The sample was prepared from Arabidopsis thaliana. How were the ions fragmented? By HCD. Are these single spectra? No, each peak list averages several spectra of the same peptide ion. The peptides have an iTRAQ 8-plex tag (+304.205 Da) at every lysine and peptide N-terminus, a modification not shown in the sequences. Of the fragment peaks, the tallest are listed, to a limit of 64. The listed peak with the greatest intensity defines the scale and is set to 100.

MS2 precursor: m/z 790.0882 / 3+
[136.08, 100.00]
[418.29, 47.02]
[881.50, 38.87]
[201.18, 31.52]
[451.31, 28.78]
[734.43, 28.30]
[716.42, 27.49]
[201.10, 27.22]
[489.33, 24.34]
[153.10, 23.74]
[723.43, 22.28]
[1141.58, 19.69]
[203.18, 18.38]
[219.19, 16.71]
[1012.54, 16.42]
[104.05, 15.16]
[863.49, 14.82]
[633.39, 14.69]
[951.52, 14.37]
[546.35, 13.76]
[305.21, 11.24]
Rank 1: LAGSTFMEYLPMGGSAK (confidence 99%)
Modifications: only the fixed ones
Elemental formula: C92[13C]14H170N24[15N]2O30S2
Theoretical neutral mass: 2367.2428 Da
Bond coverage: 11 of 16
Taxon: Arabidopsis thaliana
Fragment annotation: M immonium 104.05, Y immonium 136.08, intact tag 305.21, b1 418.29, y1 451.31, b2 489.33, b3 546.35, b4 633.39, b5-H2O 716.42, y5 723.43, b5 734.43, b6-H2O 863.49, b6 881.50, y7 951.52, b7 1012.54, b8 1141.58